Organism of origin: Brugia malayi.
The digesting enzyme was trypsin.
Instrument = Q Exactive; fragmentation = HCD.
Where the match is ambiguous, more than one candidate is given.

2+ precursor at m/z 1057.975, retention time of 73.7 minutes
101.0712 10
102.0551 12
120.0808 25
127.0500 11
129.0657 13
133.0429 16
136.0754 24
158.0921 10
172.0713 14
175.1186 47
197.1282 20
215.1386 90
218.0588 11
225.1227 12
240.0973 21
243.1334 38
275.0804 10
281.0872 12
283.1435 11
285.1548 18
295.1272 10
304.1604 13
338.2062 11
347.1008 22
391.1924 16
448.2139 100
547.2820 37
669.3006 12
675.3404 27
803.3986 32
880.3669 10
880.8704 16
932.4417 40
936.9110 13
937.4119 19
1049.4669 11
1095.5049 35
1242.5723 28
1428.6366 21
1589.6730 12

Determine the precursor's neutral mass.
It is 2113.935 Da, since (m/z − 1.00728) × 2 gives that value.

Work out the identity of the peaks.
y1 175.1186, y2 304.1604, y3 391.1924, y4 448.2139, y5 547.2820, y6 675.3404, y7 803.3986, y8 932.4417, y9 1095.5049, y10 1242.5723, y12 1428.6366, y15++ 880.3669, y16++ 936.9110, b2 243.1334, y1-NH3 158.0921, b2-H2O 225.1227, b3-H2O 338.2062, b6-H2O 669.3006, a1 102.0551, a2 215.1386, precursor-NH3++ 1049.4669, int GN 172.0713, int C(cam)G 218.0588, int NC(cam) 275.0804, int LGN 285.1548, int C(cam)GE 347.1008, imm. Q 101.0712, imm. F 120.0808, imm. C(cam) 133.0429, imm. Y 136.0754, y15++ iso1 880.8704, y16++ iso1 937.4119

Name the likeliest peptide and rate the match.
ELLGNC(cam)GEFYEQQVGSER, probability 0.99

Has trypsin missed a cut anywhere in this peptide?
There are none.

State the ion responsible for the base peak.
m/z 448.2139 is y4: the last 4 residues (GSER), charge 1+.

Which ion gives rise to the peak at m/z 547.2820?
m/z 547.2820 is assigned as y5, that is, the last 5 residues (VGSER), charge 1+.

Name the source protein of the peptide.
T-complex protein 1 subunit eta (Bm1_22985, A0A8L7SQF4), residues 338 to 355; it is shared, with other genes numbering 1.